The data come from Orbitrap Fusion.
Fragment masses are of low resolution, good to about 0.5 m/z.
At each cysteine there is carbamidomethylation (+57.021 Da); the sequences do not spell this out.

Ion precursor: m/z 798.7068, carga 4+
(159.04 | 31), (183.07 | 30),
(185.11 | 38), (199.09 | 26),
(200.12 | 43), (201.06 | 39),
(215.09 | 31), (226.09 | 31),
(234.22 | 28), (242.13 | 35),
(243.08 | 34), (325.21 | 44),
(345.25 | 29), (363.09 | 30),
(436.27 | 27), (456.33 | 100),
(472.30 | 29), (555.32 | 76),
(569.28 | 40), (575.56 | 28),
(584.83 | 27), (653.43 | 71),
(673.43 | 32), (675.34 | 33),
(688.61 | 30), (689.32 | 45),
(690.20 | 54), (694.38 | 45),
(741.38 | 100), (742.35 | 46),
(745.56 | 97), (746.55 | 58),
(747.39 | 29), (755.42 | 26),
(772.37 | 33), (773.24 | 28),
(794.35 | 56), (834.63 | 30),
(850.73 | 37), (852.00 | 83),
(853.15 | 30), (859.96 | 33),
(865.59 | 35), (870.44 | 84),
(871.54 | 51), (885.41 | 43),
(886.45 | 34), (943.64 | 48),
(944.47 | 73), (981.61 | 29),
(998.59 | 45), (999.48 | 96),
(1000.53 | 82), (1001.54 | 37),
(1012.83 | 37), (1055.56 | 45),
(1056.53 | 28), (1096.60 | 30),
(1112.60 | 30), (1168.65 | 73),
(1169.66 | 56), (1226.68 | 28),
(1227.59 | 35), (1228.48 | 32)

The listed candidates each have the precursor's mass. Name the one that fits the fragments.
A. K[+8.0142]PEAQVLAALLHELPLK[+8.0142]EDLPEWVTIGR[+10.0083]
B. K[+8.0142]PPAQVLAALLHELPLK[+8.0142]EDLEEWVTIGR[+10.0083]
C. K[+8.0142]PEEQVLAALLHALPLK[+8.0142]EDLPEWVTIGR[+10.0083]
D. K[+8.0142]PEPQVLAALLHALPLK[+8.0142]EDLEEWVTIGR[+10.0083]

Answer: D
Match counts for b and y ions: 13 for A, 19 for B, 13 for C and 27 for D.

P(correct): 0.99
What each peak is: 159.04 imm(W), 185.11 y1, 234.22 b2, 242.13 y2, 345.25 b3-18, 363.09 b3, 436.27 b8^2+, 456.33 y4, 555.32 y5, 584.83 b11^2+, 653.43 b12^2+, 694.38 b19^3+, 741.38 y6, 742.35 y6 iso1, 745.56 b14^2+, 850.73 b16^2+, 852.00 y14^2+, 870.44 y7, 944.47 y16^2+, 999.48 y8, 1012.83 y17^2+, 1055.56 b10, 1056.53 b10 iso1, 1112.60 y9, 1168.65 b11, 1169.66 b11 iso1, 1226.68 b22^2+, 1227.59 y10, 1228.48 y10 iso1